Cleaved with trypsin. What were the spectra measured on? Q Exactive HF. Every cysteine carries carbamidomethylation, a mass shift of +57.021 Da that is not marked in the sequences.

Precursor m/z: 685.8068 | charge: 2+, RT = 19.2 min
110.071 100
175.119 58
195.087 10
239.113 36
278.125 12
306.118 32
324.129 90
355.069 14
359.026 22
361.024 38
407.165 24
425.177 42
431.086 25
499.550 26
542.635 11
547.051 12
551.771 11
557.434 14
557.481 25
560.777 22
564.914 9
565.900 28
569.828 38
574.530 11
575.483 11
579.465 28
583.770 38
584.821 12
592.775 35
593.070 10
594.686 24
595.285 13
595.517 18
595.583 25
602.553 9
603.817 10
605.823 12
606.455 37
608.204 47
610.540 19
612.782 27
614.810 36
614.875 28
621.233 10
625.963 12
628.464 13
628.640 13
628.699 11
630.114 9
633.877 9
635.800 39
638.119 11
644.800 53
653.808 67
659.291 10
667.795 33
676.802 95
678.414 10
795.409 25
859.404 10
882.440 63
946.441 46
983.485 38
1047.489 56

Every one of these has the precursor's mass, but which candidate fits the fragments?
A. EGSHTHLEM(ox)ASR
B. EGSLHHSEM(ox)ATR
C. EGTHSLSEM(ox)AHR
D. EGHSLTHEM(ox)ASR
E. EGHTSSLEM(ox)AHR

E = EGHTSSLEM(ox)AHR.

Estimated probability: 99%
Peak annotations: 110.07 H immonium, 175.12 y1, 306.12 b3-H2O, 324.13 b3, 407.17 b4-H2O, 425.18 b4, 560.78 y10-CH4SO 2+, 583.77 y10-H2O 2+, 592.78 y10 2+, 653.81 precursor-CH4SO 2+, 659.29 y5, 676.80 precursor-H2O 2+, 795.41 y7-CH4SO, 859.40 y7, 882.44 y8-CH4SO, 946.44 y8, 983.49 y9-CH4SO, 1047.49 y9